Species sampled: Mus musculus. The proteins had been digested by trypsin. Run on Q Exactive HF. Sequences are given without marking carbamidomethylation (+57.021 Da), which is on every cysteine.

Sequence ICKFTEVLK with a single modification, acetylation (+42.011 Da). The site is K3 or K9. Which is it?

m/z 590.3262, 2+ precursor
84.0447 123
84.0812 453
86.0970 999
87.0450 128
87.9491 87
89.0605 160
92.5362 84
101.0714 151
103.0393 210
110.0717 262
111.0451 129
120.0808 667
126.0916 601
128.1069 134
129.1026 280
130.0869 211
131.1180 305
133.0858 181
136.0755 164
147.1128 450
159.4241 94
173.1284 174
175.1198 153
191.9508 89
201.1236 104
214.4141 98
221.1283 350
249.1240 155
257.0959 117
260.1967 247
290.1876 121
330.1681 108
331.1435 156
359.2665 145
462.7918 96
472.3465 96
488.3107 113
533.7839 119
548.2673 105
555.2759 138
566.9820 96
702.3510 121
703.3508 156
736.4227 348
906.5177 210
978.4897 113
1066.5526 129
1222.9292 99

y1 at 147.1128, y2 at 260.1967 and y6 at 736.4227 can be matched with the modification on K3, but not with it on K9. The modification sits at K3, so the peptide is ICK(+42.01)FTEVLK.

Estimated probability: 0.99
Annotated peaks:
- Imm-L/I, 86.0970
- Imm-F, 120.0808
- Imm-K(ac)-NH3, 126.0916
- Imm-K-NH3, 84.0812
- y1, 147.1128
- y6, 736.4227
- y1-H2O, 129.1026
- y2, 260.1967
- y1-NH3, 130.0869
- y7, 906.5177
- y3, 359.2665
- y8, 1066.5526
- Imm-E-H2O, 84.0447
- y8++, 533.7839
- y4, 488.3107
- internal TEV, 330.1681
- internal K(+42.01)FTE, 548.2673